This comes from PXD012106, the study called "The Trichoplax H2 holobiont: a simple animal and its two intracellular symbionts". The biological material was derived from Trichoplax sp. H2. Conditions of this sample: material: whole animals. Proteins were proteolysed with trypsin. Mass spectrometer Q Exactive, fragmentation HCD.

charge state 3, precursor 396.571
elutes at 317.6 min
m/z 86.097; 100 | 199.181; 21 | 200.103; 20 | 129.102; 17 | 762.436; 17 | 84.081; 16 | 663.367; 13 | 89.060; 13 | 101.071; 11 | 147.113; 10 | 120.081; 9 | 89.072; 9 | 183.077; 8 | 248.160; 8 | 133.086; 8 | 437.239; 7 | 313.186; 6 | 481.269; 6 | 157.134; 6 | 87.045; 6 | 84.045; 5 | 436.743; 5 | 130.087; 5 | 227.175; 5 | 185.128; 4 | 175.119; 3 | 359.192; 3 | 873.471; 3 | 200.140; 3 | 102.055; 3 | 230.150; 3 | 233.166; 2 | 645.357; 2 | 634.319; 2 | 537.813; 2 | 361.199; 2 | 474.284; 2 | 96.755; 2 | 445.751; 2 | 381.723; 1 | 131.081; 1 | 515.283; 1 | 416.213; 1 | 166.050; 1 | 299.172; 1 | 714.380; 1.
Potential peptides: {"ILAQVGTKETK": "99%"}
PTMs: none
Theoretical neutral mass: 1186.6921 Da
Intensity explained: 80%
Bond coverage: 7 of 10
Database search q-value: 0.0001
Source protein: Solute carrier family 25 member 43 (TRIADDRAFT_36034, B3RW99)
Residues: 38-48
Neutral mass: 1186.691 Da
Residues the ladder does not order: G6-E9
Explained peaks:
m/z 86.097; 100 (imm(L/I)) | 199.181; 21 (a2+) | 200.103; 20 (internal-AQ) | 129.102; 17 (y1-H2O+) | 762.436; 17 (y7+) | 84.081; 16 (imm(K-NH3)) | 663.367; 13 (y6+) | 89.060; 13 (unknown) | 101.071; 11 (imm(Q)) | 147.113; 10 (y1+) | 120.081; 9 (unknown) | 89.072; 9 (unknown) | 183.077; 8 (unknown) | 248.160; 8 (y2+) | 133.086; 8 (unknown) | 437.239; 7 (y8-NH3++) | 313.186; 6 (internal-LAQ) | 481.269; 6 (y9++) | 157.134; 6 (internal-LA-CO) | 87.045; 6 (unknown) | 84.045; 5 (imm(E-H2O)) | 436.743; 5 (y8-H2O++) | 130.087; 5 (y1-NH3+) | 227.175; 5 (b2+) | 185.128; 4 (internal-LA) | 175.119; 3 (unknown) | 359.192; 3 (y3-H2O+) | 873.471; 3 (y8-NH3+) | 200.140; 3 (unknown) | 102.055; 3 (imm(E)) | 230.150; 3 (y2-H2O+) | 233.166; 2 (unknown) | 645.357; 2 (y6-H2O+) | 634.319; 2 (unknown) | 537.813; 2 (y10++) | 361.199; 2 (unknown) | 474.284; 2 (unknown) | 96.755; 2 (unknown) | 445.751; 2 (y8++) | 381.723; 1 (y7++) | 131.081; 1 (unknown) | 515.283; 1 (unknown) | 416.213; 1 (internal-GTKE) | 166.050; 1 (unknown) | 299.172; 1 (internal-AQV) | 714.380; 1 (unknown).